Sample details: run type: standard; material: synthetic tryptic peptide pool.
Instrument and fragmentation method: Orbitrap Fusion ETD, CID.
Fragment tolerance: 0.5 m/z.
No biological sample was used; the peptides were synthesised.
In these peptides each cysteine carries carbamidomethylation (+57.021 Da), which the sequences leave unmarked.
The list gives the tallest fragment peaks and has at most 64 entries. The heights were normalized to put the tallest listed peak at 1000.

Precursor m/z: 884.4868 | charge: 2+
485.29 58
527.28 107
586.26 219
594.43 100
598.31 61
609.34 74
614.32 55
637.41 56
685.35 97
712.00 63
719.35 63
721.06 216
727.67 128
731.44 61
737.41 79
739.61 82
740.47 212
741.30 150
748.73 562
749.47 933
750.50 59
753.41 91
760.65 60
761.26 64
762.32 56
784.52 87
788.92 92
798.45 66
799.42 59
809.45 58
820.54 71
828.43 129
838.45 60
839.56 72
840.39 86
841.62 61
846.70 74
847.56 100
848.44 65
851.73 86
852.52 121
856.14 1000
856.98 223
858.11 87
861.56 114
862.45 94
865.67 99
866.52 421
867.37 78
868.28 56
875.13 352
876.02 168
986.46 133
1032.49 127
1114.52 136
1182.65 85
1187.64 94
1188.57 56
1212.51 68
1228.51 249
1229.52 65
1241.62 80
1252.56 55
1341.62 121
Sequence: EAILLNQTSLVTYFR - firm, 99%
Mass error: +1.3 ppm | Bond coverage: 8 of 14 | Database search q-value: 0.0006 | Specificity: one end was not made by the enzyme
Assigned peaks: y_4 586.26 | b_6-NH3 637.41 | y_5 685.35 | y_13 2+ 784.52 | y_6 798.45 | p-H2O 2+ 875.13 | y_8 986.46 | y_9 1114.52 | b_11 1182.65 | y_10 1228.51 | y_10 isotope 1229.52 | y_11 1341.62